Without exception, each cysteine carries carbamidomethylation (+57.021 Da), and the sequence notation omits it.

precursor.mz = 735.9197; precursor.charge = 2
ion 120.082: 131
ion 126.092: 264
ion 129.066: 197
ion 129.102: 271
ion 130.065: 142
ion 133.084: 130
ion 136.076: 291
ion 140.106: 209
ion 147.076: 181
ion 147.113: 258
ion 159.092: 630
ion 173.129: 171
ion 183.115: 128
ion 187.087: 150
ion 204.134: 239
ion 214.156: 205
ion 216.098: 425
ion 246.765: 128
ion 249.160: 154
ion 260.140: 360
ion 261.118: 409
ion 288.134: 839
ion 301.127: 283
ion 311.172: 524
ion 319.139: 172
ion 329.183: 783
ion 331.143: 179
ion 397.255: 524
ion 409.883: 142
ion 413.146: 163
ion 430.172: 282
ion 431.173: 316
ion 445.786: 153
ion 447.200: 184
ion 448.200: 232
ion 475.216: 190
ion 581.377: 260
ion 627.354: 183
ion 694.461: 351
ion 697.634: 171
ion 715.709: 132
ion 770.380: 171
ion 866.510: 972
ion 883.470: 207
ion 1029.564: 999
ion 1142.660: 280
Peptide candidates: {"ISQLYGDLK(prop)HLK": "good"}
Modified residues: propionylation on K9
Calculated monoisotopic mass: 1469.8242 Da
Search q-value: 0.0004
Neutral mass: 1469.825 Da
Fragment ions: 129.10 -> y1-18 | 136.08 -> imm Y | 147.11 -> y1 | 173.13 -> a2 | 183.12 -> b2-18 | 216.10 -> int SQ | 311.17 -> b3-18 | 329.18 -> b3 | 397.26 -> y3 | 581.38 -> y4 | 627.35 -> y10-17^2 | 694.46 -> y5 | 866.51 -> y7 | 1029.56 -> y8 | 1142.66 -> y9

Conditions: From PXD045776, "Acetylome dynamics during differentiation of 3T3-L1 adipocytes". Sample: Mus musculus. Recorded for this sample: strain: 3T3-L1; material: differentiating adipocyte cells; extract: acetyl-lysine peptide immunoaffinity enrichment. Proteins were proteolysed with trypsin. These spectra were measured on Q Exactive HF.